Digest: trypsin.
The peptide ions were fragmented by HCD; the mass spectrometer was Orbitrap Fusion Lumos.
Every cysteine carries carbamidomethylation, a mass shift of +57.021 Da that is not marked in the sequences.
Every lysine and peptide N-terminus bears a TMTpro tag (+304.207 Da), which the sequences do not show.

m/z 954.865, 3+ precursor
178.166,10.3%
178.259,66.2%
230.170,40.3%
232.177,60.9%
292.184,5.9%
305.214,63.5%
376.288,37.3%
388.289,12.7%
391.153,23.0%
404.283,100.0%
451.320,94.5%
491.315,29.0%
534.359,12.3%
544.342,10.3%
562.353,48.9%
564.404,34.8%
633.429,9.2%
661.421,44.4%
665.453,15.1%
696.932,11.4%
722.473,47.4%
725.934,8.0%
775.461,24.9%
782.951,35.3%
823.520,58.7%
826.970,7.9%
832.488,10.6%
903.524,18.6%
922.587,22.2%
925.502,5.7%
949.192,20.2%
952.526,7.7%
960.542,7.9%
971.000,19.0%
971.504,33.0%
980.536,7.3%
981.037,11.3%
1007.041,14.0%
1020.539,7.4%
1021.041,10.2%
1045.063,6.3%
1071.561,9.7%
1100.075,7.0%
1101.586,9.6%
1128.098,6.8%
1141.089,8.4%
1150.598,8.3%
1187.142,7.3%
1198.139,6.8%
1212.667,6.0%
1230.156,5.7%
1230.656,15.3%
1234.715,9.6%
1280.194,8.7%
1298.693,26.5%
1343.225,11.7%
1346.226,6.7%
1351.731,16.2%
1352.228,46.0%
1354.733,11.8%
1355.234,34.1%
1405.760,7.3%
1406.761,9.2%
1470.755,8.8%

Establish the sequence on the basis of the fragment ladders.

The neutral mass of the precursor (m/z 954.865, 3+) is 2861.573 Da.

Start at 19.018 (water plus a proton) and follow the y series from the C-terminus:
y1 451.320: +432.302 = K(+304.21)
y2 564.404: +113.084 = L/I
y3 665.453: +101.049 = T
y4 722.473: +57.020 = G
y5 823.520: +101.047 = T
y6 922.587: +99.067 = V
y ion 1298.693: +376.106 = an unread stretch
y ion 1470.755: +172.062 = tentatively D + G, order unknown
Remainder from the last y ion to MH+: 1391.83 = an unread stretch

b series (read from the N-terminus; start 1.007, a proton):
b1 404.283: +403.276 = V with the terminal +304.21
b2 491.315: +87.032 = S
b3 562.353: +71.038 = A
b4 661.421: +99.068 = V
b5 775.461: +114.040 = N
b6 832.488: +57.027 = G
b7 903.524: +71.036 = A
b8 960.542: +57.018 = G

Across the two ladders, b 960.542 to the complement of y 1470.755: 432.29 = K(+304.21)

Partial sequence: VSAVNGAGK[gap 172.062][gap 376.106]VTGTLK. Read L as L or I.

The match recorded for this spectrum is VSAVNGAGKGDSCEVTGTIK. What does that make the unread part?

GD accounts for the 172.062 gap (calc. 172.048).
SC[+57.0215]E accounts for the 376.106 gap (calc. 376.105).
Whole peptide: calculated 2861.574 Da, measured 2861.573.

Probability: 0.99
Peaks accounted for:
- 305.214: intact tag
- 376.288: a1
- 404.283: b1
- 451.320: y1
- 491.315: b2
- 534.359: a3
- 544.342: b3-H2O
- 562.353: b3
- 564.404: y2
- 633.429: a4
- 661.421: b4
- 665.453: y3
- 696.932: b9++
- 722.473: y4
- 775.461: b5
- 782.951: b11++
- 823.520: y5
- 832.488: b6
- 903.524: b7
- 922.587: y6
- 949.192: prec-NH3+++
- 960.542: b8
- 971.000: b14++
- 971.504: b14++ M+1
- 980.536: y13++
- 981.037: y13++ M+1
- 1007.041: y14-H2O++
- 1020.539: b15++
- 1021.041: b15++ M+1
- 1101.586: y16++
- 1141.089: b18-H2O++
- 1230.156: y19++
- 1230.656: y19++ M+1
- 1298.693: y9
- 1470.755: y11